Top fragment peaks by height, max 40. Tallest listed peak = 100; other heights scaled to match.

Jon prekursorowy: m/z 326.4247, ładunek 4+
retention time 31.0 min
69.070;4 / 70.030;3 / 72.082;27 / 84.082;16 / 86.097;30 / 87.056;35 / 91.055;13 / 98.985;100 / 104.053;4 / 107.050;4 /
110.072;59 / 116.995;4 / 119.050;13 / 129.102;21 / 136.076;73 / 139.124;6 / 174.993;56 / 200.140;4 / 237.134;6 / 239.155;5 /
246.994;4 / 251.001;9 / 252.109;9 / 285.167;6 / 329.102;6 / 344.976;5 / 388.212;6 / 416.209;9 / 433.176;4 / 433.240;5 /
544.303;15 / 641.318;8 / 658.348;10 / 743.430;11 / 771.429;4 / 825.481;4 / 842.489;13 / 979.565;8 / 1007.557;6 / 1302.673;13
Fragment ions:
m/z 285.17: b2
m/z 416.21: b3
m/z 544.30: b4
m/z 658.35: b5
m/z 771.43: b6
m/z 1007.56: b8
m/z 641.32: b5-NH3
m/z 388.21: a3
m/z 743.43: a6
m/z 979.57: a8
m/z 1302.67: precursor
m/z 237.13: internal-VH
m/z 252.11: internal-HN
m/z 72.08: V immonium
m/z 84.08: K-NH3 immonium
m/z 86.10: L/I immonium
m/z 87.06: N immonium
m/z 104.05: M immonium
m/z 110.07: H immonium
m/z 136.08: Y immonium
Rank 1: RQMKNIVHNY
Assignment confidence: 99%
Alternatives: n/a
Modifications: none
Share of listed intensity explained: 55%
Cleavages seen: 6 of 9
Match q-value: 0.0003
From protein: Epsin-1 (EPN1, Q9Y6I3)
Residues: 8-17
Taxon: Homo sapiens
Precursor neutral mass: 1301.670 Da

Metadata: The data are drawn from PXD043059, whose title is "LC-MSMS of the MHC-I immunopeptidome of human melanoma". The sample derives from Homo sapiens. Recorded for this sample: extract: MHC class I immunoprecipitated peptides. Measurement was carried out with no protease digestion. Acquired on orbitrap.